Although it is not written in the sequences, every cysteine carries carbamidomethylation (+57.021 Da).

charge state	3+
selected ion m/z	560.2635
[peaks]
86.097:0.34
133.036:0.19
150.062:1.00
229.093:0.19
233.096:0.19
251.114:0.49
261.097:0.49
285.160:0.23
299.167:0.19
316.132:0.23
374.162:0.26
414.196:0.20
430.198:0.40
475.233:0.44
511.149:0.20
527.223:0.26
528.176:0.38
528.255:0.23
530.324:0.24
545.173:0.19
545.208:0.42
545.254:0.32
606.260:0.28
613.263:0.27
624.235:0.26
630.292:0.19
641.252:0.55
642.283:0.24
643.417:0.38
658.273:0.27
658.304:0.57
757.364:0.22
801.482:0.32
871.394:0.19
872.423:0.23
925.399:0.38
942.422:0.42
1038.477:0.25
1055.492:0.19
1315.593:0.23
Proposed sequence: NNSNDIVNAIMELTM (very likely)
Monoisotopic mass: 1677.7702 Da
Precursor error: -0.9 ppm
Explained intensity: 31%
Protein: Nascent polypeptide-associated complex subunit alpha (NACA, Q13765)
Location: 201-215
Taxon: Homo sapiens
Peaks accounted for:
immonium L/I	86.097
b2+	229.093
y2-H2O+	233.096
b5-NH3+	528.176
y5-H2O+	606.260
b6-NH3+	641.252
b6+	658.273
b8+	871.394
b9-NH3+	925.399
b9+	942.422
b10-NH3+	1038.477
b10+	1055.492
b12+	1315.593

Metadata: Organism: Homo sapiens. Sample conditions: material: induced pluripotent stem cells; strain: 32R1-P32. Peptides were produced with trypsin as the protease. Mass spectrometer: TripleTOF 5600.